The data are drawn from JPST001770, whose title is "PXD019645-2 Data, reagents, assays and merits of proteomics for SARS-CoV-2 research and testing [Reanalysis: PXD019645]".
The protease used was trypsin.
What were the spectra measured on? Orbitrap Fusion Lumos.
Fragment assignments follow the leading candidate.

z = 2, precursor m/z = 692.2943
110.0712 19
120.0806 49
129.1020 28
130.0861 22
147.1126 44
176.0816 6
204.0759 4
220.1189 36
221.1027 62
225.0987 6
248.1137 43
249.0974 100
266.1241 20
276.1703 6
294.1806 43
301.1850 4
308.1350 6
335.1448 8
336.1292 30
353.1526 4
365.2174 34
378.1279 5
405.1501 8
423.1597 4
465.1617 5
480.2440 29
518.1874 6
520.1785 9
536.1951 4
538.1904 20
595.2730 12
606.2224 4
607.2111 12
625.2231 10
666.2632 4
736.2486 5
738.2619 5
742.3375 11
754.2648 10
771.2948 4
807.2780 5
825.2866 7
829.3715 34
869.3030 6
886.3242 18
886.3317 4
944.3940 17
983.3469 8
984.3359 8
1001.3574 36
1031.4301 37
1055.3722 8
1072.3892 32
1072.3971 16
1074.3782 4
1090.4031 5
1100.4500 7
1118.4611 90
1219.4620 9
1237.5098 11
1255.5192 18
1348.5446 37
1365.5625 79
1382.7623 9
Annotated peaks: [(249.0974, "b2-NH3"), (1118.4611, "y10"), (120.0806, "immonium F"), (147.1126, "y1"), (248.1137, "b2-H2O"), (294.1806, "y2"), (1031.4301, "y9"), (1001.3574, "b9-H2O"), (365.2174, "y3"), (829.3715, "y7"), (336.1292, "b3-NH3"), (480.2440, "y4"), (129.1020, "y1-H2O"), (130.0861, "y1-NH3"), (538.1904, "b5-NH3"), (266.1241, "b2"), (110.0712, "immonium H"), (1255.5192, "y11"), (944.3940, "y8"), (1072.3971, "b10-H2O"), (595.2730, "y5"), (742.3375, "y6"), (1237.5098, "y11-H2O"), (625.2231, "b6-NH3"), (1219.4620, "b11-H2O"), (335.1448, "b3-H2O"), (1100.4500, "y10-H2O"), (276.1703, "y2-H2O"), (225.0987, "int HS"), (465.1617, "int DSFD"), (1090.4031, "b10"), (378.1279, "int FDD"), (353.1526, "b3"), (423.1597, "b4-NH3"), (886.3317, "b8-H2O")]
Leading candidate: QHSSDSFDDAFK, probability 99%
Formula: C59H82N16O23
Precursor mass error: +0.1 ppm
Matched intensity: 67%
Bonds covered: 11 of 11